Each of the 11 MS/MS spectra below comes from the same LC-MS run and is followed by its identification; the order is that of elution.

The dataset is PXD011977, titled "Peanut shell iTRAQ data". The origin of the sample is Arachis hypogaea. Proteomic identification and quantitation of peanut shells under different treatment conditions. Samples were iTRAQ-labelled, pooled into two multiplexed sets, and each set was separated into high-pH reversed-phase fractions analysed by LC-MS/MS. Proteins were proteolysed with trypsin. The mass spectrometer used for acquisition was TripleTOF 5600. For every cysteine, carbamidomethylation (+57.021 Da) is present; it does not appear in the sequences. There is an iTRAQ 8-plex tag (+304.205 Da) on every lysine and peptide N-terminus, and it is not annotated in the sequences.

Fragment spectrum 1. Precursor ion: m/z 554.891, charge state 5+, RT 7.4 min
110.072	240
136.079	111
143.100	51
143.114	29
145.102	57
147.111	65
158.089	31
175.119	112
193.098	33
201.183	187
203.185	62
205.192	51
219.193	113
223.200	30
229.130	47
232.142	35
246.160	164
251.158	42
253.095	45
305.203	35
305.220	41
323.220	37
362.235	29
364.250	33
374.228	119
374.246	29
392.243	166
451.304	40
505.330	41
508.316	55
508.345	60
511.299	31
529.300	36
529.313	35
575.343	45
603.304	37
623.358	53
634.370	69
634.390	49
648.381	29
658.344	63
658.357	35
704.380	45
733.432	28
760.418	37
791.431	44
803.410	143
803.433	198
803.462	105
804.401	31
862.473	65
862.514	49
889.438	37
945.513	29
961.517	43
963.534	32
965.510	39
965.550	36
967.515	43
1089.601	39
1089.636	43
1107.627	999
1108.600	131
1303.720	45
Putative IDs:
1. SHEVKDEGYEIDHDGK (prob. 90%)
Chemical formula: C99[13C]21H188N31[15N]3O40
Share of listed intensity explained: 20%
Order not fixed by the main ion series: V4-D12, G15-K16
Matched peaks: 508.345 = y2 | 623.358 = y3 | 760.418 = y4 | 392.243 = b1 | 529.300 = b2 | 658.344 = b3 | 246.160 = y2-NH3++ | 511.299 = b2-H2O | 364.250 = a1 | 110.072 = H immonium | 136.079 = Y immonium

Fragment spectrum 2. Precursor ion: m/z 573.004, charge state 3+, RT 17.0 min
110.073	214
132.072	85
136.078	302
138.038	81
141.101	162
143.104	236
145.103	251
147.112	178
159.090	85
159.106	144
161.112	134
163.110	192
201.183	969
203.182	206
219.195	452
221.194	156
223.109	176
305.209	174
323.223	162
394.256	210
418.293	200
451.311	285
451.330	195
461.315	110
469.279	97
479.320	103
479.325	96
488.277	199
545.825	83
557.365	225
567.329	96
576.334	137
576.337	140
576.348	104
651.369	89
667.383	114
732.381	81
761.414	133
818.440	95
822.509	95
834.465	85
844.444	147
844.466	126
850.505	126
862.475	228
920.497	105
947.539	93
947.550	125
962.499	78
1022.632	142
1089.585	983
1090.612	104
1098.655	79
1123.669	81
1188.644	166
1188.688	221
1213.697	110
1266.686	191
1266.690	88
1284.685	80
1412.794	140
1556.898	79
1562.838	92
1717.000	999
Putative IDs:
1. IRFESLTDK (prob. 90%)
Chemical formula: C63[13C]14H129N19[15N]2O22
Share of listed intensity explained: 23%
Order not fixed by the main ion series: R2-E4
Matched peaks: 451.311 = y1 | 667.383 = y3 | 418.293 = b1 | 850.505 = b4 | 469.279 = b5++ | 576.337 = b7++ | 1266.690 = b8 | 557.365 = b2-NH3 | 920.497 = b5-NH3 | 822.509 = a4 | 567.329 = prec-NH3+++ | 1717.000 = prec | 305.209 = tag ion

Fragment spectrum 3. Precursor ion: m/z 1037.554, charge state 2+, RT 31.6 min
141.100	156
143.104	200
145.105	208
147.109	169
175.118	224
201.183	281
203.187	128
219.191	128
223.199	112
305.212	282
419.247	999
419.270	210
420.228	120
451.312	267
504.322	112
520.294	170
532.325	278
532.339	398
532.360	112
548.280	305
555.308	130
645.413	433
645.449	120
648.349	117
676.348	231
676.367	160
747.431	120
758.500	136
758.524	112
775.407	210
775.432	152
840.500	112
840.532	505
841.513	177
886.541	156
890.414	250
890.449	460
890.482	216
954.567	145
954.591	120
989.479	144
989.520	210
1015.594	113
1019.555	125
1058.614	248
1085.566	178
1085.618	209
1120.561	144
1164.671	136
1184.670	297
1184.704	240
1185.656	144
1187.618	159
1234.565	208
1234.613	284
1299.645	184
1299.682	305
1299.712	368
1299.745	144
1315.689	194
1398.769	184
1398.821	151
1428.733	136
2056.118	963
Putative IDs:
1. NEQVDVMNPGATLILR (prob. 90%)
Chemical formula: C82[13C]7H152N25[15N]O28S
Share of listed intensity explained: 28%
Order not fixed by the main ion series: N1-Q3, P9-L15
Matched peaks: 175.118 = y1 | 840.532 = y8 | 954.567 = y9 | 1085.618 = y10 | 1184.670 = y11 | 1299.712 = y12 | 1398.769 = y13 | 676.348 = b3 | 775.432 = b4 | 890.449 = b5 | 989.520 = b6 | 1120.561 = b7 | 1234.613 = b8 | 520.294 = a2 | 747.431 = a4 | 305.212 = tag ion

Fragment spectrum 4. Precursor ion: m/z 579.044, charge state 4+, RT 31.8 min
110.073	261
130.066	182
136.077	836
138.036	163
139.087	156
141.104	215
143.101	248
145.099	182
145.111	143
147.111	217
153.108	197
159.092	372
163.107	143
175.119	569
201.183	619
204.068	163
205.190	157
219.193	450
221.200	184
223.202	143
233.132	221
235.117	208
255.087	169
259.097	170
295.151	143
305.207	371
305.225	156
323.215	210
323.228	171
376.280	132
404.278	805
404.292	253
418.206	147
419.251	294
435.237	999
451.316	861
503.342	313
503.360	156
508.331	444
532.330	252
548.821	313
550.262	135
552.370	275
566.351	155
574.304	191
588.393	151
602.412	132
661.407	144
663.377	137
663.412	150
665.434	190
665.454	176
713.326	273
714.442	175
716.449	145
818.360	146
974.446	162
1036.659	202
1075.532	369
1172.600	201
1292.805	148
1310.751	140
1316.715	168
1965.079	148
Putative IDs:
1. VVVNYDFPTGVEDYVHR (prob. 90%)
Chemical formula: C99[13C]7H157N26[15N]O31
Share of listed intensity explained: 28%
Order not fixed by the main ion series: Y5-P8, G10-V11, E12-D13, Y14-H16
Matched peaks: 175.119 = y1 | 574.304 = y4 | 818.360 = y6 | 974.446 = y8 | 1075.532 = y9 | 404.278 = b1 | 503.342 = b2 | 602.412 = b3 | 716.449 = b4 | 295.151 = y2-NH3 | 376.280 = a1 | 110.073 = H immonium | 136.077 = Y immonium | 305.207 = tag ion

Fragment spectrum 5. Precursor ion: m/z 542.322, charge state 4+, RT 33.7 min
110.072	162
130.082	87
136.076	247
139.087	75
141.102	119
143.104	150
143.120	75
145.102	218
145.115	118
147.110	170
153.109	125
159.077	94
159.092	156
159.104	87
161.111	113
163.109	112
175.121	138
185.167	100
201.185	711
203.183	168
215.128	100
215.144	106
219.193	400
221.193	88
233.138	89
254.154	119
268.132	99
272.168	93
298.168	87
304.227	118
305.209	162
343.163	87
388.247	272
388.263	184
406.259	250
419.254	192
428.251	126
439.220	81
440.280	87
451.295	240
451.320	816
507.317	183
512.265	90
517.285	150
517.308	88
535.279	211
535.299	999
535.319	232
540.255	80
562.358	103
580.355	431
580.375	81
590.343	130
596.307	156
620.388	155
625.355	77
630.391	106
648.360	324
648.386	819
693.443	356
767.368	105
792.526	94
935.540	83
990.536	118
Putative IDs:
1. TELPSTGLGTLVLEK (prob. 99%)
Chemical formula: C83[13C]14H168N22[15N]2O30
Share of listed intensity explained: 42%
Order not fixed by the main ion series: P4-G7, L8-L11
Matched peaks: 451.320 = y1 | 580.355 = y2 | 693.443 = y3 | 792.526 = y4 | 406.259 = b1 | 535.299 = b2 | 648.386 = b3 | 990.536 = b7 | 562.358 = y2-H2O | 388.247 = y4-NH3++ | 580.375 = y8-NH3++ | 517.285 = b2-H2O | 507.317 = a2 | 620.388 = a3 | 343.163 = PSTG internal | 305.209 = tag ion

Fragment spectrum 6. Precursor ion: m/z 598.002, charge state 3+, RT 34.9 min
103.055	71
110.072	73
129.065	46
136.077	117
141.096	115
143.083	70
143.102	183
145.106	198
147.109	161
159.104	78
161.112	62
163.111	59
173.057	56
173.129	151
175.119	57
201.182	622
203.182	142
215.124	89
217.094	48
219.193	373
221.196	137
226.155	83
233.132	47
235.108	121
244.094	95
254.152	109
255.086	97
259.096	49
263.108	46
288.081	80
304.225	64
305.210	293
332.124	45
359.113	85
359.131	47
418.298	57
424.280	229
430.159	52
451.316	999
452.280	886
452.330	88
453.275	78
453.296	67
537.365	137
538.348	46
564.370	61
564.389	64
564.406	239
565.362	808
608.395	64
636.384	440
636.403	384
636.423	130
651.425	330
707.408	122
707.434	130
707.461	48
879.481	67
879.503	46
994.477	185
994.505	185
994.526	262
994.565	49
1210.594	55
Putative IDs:
1. FLAAGDDFSIK (prob. 99%)
Chemical formula: C69[13C]14H130N18[15N]2O23
Share of listed intensity explained: 49%
Order not fixed by the main ion series: G5-D6
Matched peaks: 451.316 = y1 | 564.406 = y2 | 651.425 = y3 | 452.280 = b1 | 565.362 = b2 | 636.403 = b3 | 707.434 = b4 | 879.481 = b6 | 994.505 = b7 | 1210.594 = b9-H2O | 424.280 = a1 | 537.365 = a2 | 608.395 = a3 | 129.065 = AG internal | 173.057 = GD internal | 217.094 = FS-H2O internal | 235.108 = FS internal | 288.081 = GDD internal | 305.210 = tag ion

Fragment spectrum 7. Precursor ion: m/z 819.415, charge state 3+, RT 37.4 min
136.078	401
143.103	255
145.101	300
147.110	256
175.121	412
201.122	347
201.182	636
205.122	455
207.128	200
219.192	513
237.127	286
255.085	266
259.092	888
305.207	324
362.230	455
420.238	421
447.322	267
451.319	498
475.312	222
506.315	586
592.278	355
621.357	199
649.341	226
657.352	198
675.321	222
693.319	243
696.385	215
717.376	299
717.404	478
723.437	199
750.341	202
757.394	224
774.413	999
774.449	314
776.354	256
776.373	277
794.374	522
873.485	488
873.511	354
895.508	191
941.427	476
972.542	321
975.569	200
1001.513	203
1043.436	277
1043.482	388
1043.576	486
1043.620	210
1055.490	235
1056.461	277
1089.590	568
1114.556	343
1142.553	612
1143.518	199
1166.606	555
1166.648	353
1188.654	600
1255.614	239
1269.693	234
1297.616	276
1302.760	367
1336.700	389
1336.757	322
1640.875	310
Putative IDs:
1. DGDTTFNSATVAVVGPNFLAR (prob. 99%)
Chemical formula: C101[13C]7H170N29[15N]O35
Share of listed intensity explained: 24%
Order not fixed by the main ion series: G2-D3, F6-N7, S8-V11, A12-V13, P16-N17, F18-A20
Matched peaks: 175.121 = y1 | 506.315 = y4 | 717.404 = y6 | 774.413 = y7 | 873.485 = y8 | 1043.620 = y10 | 420.238 = b1 | 592.278 = b3 | 794.374 = b5 | 1055.490 = b7 | 757.394 = y7-NH3 | 675.321 = b4-H2O | 776.373 = b5-H2O

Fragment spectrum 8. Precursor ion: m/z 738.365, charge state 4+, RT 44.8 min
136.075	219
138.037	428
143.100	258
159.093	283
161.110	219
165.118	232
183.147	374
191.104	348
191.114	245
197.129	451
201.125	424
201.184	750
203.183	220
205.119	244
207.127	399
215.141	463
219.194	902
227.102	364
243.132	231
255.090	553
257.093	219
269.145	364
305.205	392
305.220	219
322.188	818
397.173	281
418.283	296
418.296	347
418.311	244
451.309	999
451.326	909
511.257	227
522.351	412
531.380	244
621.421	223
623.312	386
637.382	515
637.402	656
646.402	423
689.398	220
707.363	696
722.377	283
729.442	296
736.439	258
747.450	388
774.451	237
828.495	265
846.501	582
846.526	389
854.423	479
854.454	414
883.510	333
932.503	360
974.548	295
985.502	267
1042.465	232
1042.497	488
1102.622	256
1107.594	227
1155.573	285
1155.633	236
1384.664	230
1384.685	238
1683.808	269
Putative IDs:
1. SWEFMGLEQNGEVTSNSIWK (prob. 90%)
Chemical formula: C118[13C]14H200N32[15N]2O40S
Share of listed intensity explained: 16%
Order not fixed by the main ion series: S1-E3, M5-G6, E8-I18
Matched peaks: 451.326 = y1 | 637.402 = y2 | 707.363 = b3 | 854.423 = b4 | 1042.497 = b6 | 1155.573 = b7 | 159.093 = W immonium

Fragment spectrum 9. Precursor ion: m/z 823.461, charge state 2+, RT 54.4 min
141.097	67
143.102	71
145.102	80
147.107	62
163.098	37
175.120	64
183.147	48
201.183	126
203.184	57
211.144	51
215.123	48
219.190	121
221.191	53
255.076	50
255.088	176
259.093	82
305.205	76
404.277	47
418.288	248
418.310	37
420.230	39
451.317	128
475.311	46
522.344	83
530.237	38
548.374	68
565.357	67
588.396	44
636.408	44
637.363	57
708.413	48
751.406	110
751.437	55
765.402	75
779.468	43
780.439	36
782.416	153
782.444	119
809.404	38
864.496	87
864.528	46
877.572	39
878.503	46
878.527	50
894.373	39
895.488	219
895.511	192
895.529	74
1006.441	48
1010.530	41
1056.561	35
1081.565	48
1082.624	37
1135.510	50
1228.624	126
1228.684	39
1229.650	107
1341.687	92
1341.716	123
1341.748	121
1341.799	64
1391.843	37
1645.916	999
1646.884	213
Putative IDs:
1. LFADLPPLWNR (prob. 99%)
Chemical formula: C72[13C]7H120N19[15N]O18
Share of listed intensity explained: 16%
Order not fixed by the main ion series: P6-N10
Matched peaks: 175.120 = y1 | 782.444 = y6 | 895.511 = y7 | 1010.530 = y8 | 1081.565 = y9 | 1228.624 = y10 | 565.357 = b2 | 636.408 = b3 | 751.437 = b4 | 864.528 = b5 | 765.402 = y6-NH3 | 878.503 = y7-NH3

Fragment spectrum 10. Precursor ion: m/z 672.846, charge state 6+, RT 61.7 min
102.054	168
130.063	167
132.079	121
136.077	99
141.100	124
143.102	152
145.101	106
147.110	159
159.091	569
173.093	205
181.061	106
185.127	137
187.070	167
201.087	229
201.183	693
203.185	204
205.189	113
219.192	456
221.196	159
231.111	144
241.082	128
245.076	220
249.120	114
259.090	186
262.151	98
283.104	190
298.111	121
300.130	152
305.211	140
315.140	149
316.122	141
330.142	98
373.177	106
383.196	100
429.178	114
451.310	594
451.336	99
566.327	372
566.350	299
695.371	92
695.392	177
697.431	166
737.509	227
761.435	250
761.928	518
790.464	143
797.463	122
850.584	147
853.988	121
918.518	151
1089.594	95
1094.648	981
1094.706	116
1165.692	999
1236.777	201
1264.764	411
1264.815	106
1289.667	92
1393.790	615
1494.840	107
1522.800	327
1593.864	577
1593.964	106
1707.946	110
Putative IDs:
1. KIEDAVEEAIQWLEGNQLAEADEFEDK (prob. 90%)
Chemical formula: C157[13C]21H279N42[15N]3O60
Share of listed intensity explained: 60%
Order not fixed by the main ion series: E3-D4, Q11-F24
Matched peaks: 451.310 = y1 | 566.350 = y2 | 695.392 = y3 | 737.509 = b1 | 850.584 = b2 | 1094.648 = b4 | 1165.692 = b5 | 1264.764 = b6 | 1393.790 = b7 | 761.928 = b8++ | 1593.864 = b9 | 797.463 = b9++ | 853.988 = b10++ | 1522.800 = b22-NH3++ | 1236.777 = a6 | 173.093 = EA-CO internal | 185.127 = AI internal | 187.070 = DA internal | 201.087 = EA internal | 241.082 = EE-H2O internal | 245.076 = ED internal | 259.090 = EE internal | 300.130 = GNQ internal | 315.140 = QW internal | 102.054 = E immonium | 159.091 = W immonium | 305.211 = tag ion

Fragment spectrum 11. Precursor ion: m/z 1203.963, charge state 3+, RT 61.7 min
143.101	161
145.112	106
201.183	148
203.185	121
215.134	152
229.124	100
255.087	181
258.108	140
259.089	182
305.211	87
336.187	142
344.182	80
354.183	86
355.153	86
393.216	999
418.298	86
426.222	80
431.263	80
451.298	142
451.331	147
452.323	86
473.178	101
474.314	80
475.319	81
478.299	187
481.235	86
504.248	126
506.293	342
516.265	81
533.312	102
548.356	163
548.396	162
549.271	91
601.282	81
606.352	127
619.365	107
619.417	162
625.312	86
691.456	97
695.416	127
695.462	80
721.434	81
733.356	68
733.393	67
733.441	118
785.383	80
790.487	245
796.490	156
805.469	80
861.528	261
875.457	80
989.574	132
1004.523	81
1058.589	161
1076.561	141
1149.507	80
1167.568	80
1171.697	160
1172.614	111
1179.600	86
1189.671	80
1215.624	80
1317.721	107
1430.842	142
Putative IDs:
1. AVMLAAQSIQLGLNDVVVAGGMESMSNAPK (prob. 90%)
Chemical formula: C141[13C]14H265N41[15N]2O48S3
Share of listed intensity explained: 21%
Order not fixed by the main ion series: A1-V2, L4-A5, S8-I9, Q10-L11, G12-S26, A28-K30
Matched peaks: 619.417 = y3 | 733.441 = y4 | 475.319 = b2 | 606.352 = b3 | 790.487 = b5 | 861.528 = b6 | 989.574 = b7 | 1189.671 = b9 | 1430.842 = b11 | 733.356 = y12-H2O++ | 1058.589 = b8-H2O | 1171.697 = b9-H2O | 305.211 = tag ion